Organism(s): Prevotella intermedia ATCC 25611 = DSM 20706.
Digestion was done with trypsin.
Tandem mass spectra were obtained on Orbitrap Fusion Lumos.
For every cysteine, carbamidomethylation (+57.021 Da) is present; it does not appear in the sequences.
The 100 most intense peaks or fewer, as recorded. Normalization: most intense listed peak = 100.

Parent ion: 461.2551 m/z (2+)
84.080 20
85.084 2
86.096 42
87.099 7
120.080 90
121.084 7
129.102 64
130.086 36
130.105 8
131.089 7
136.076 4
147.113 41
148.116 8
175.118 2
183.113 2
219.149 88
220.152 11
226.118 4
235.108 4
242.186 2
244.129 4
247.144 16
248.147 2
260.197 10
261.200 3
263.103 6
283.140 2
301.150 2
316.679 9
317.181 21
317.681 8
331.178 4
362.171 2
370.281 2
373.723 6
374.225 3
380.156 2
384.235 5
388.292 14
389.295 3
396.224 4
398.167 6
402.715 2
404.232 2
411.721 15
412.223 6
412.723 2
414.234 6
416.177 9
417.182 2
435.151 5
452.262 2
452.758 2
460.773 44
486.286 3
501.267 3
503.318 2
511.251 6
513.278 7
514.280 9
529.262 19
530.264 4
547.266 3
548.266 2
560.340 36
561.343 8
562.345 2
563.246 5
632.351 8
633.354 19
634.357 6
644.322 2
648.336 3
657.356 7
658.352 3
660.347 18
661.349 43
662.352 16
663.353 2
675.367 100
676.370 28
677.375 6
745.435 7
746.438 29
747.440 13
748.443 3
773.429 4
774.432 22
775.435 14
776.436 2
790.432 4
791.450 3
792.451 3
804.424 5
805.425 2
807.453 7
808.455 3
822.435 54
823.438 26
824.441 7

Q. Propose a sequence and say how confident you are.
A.
1) VFDGDKLK, probability 0.99

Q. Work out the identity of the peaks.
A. 675.367 y6, 120.080 imm(F), 219.149 a2, 129.102 y1-H2O, 822.435 y7, 86.096 imm(L/I), 147.113 y1, 130.086 y1-NH3, 560.340 y5, 676.370 y6 isotope, 823.438 y7 isotope, 84.080 imm(K-NH3), 247.144 b2, 411.721 y7++, 388.292 y3, 220.152 a2 isotope, 260.197 y2, 416.177 internal DGDK, 561.343 y5 isotope, 148.116 y1 isotope, 130.105 y1-H2O isotope, 121.084 imm(F) isotope, 131.089 y1-NH3 isotope, 824.441 y7 2nd isotope, 657.356 y6-H2O, 87.099 imm(L/I) isotope, 263.103 internal FD, 414.234 internal GDKL, 412.223 y7++ isotope, 677.375 y6 2nd isotope, 804.424 y7-H2O, 435.151 internal FDGD, 235.108 internal FD-CO, 244.129 internal DK, 261.200 y2 isotope, 389.295 y3 isotope, 248.147 b2 isotope, 301.150 internal GDK, 242.186 y2-H2O, 402.715 y7-H2O++, 503.318 y4, 417.182 internal DGDK isotope, 370.281 y3-H2O, 562.345 y5 2nd isotope, 805.425 y7-H2O isotope, 412.723 y7++ 2nd isotope, 85.084 imm(K-NH3) isotope, 362.171 b3

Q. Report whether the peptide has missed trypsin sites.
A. Yes: after K6 (1 in all).